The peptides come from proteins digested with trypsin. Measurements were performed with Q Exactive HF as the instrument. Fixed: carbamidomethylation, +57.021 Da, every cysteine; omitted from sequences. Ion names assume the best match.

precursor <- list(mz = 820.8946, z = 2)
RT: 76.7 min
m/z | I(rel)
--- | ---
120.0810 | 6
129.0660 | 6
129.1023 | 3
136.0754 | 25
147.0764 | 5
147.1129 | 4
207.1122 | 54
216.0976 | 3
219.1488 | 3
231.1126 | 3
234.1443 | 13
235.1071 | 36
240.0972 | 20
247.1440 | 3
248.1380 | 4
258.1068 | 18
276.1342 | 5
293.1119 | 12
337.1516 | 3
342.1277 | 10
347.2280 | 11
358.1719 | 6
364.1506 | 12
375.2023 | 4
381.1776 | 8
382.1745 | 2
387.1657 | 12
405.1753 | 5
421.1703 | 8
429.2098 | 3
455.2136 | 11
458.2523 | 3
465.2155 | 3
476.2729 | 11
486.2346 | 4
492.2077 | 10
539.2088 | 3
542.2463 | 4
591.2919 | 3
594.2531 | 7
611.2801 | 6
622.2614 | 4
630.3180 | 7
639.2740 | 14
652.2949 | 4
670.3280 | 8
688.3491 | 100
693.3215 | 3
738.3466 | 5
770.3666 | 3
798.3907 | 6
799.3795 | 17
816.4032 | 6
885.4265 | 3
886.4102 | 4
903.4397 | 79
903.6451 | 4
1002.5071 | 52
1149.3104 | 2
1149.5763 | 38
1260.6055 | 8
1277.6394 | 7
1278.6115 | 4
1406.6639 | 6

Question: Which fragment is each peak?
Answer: 120.08: immonium F, 129.10: y1-H2O, 136.08: immonium Y, 147.11: y1, 207.11: a2, 216.10: int SQ, 219.15: int FV-CO, 234.14: y2, 235.11: b2, 240.10: int EQ-H2O, 247.14: int FV, 248.14: int QF-CO, 258.11: int EQ, 276.13: int QF, 293.11: int YE, 342.13: int PDE, 347.23: y3, 364.15: b3, 375.20: int QFV, 387.17: int EQF-H2O, 405.18: int EQF, 421.17: int YEQ, 455.21: int PDEL, 458.25: y4-H2O, 476.27: y4, 492.21: b4, 542.25: int PDELS, 591.29: y5, 611.28: a5, 630.32: y11-H2O^2+, 639.27: b5, 670.33: y6-H2O, 688.35: y6, 738.35: b6, 798.39: y7-H2O, 799.38: y7-NH3, 816.40: y7, 885.43: y8-H2O, 886.41: y8-NH3, 903.44: y8, 1002.51: y9, 1149.58: y10, 1260.61: y11-NH3, 1277.64: y11, 1406.66: y12

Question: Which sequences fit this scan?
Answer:
1) AYEQFVSQPDELSK [0.99]

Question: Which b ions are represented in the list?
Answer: b2, b3, b4, b5 and b6.